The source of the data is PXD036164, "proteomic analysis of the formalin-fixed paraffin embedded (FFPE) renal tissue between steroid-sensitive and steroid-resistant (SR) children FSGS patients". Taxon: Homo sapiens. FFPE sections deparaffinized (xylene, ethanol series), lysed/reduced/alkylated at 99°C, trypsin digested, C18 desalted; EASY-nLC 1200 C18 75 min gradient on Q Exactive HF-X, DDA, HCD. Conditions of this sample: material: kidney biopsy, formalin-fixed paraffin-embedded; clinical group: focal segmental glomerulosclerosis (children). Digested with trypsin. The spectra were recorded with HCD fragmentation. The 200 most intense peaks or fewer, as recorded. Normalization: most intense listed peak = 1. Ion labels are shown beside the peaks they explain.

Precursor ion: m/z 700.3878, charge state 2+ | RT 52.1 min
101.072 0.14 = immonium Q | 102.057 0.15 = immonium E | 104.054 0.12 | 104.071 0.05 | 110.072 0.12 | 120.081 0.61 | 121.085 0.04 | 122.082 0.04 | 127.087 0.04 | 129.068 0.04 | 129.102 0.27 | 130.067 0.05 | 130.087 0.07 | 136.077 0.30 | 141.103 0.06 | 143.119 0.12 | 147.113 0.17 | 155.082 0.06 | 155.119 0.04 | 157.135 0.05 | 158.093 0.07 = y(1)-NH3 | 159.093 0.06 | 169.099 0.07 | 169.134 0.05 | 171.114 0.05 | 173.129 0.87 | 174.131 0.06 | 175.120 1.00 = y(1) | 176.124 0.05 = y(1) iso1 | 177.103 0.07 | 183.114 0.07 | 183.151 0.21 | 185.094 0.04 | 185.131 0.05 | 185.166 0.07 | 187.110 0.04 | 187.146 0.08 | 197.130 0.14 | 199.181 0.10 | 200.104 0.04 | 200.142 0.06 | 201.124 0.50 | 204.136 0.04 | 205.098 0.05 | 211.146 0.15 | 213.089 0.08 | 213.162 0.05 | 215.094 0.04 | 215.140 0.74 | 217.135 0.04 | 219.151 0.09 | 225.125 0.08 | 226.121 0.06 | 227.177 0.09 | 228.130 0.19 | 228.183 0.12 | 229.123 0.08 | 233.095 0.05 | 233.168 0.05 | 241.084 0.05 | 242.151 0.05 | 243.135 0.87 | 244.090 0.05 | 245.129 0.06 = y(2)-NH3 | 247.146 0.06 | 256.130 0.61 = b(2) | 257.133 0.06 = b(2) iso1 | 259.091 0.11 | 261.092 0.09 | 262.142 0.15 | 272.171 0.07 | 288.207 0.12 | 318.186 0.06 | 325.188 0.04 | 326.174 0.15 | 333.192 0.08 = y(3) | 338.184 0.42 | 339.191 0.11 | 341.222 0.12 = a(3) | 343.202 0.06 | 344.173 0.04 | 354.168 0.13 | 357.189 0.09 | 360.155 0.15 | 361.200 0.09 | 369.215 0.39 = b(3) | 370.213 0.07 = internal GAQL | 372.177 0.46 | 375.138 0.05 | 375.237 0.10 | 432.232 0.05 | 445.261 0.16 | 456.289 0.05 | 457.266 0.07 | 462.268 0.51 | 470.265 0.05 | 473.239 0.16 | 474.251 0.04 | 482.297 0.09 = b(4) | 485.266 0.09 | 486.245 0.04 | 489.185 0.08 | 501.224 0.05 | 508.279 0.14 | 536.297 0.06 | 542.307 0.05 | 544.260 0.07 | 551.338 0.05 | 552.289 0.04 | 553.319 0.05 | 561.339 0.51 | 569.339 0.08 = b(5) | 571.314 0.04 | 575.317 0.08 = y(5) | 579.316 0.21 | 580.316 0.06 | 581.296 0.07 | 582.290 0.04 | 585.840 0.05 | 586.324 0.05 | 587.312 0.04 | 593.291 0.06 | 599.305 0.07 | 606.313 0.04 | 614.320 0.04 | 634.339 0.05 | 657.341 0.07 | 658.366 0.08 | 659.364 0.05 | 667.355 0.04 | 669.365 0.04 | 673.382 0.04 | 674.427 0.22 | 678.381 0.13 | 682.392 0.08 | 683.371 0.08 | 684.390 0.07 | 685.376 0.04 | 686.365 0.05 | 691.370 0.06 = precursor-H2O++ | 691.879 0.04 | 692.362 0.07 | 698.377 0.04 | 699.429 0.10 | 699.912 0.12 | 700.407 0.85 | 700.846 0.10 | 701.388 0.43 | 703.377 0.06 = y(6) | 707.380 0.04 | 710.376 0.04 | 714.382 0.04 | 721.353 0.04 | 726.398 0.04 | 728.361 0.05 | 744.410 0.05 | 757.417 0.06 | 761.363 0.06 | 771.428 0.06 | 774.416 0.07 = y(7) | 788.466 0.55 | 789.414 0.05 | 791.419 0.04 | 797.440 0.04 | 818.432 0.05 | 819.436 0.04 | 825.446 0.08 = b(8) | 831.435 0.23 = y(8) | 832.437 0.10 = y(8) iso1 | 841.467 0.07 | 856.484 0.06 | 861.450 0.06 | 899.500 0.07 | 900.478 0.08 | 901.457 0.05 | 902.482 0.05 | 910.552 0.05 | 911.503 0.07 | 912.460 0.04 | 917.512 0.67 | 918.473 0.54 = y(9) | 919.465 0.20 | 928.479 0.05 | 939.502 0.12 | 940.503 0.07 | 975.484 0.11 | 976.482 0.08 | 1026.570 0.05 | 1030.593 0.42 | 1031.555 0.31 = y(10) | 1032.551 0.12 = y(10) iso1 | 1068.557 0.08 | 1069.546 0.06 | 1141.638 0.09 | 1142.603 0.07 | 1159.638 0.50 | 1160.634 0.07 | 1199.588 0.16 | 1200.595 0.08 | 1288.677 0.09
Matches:
1. [Formyl]-NLLLSGAQLEASR, 85%
2. none of these, 15%
PTMs: formylation on the N-terminus
Molecular formula: C59H102N18O21
Monoisotopic mass: 1398.7467 Da
Mass error: +10.2 ppm
Matched intensity: 18%
Bonds covered: 9 of 12
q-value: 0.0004
Source protein: Sideroflexin-3 (SFXN3, Q9BWM7)
Protein positions: 35-47
Taxon: Homo sapiens
Measured neutral mass: 1398.761 Da
Residues whose order the peaks leave open: N1-L2, L9-E10, A11-S12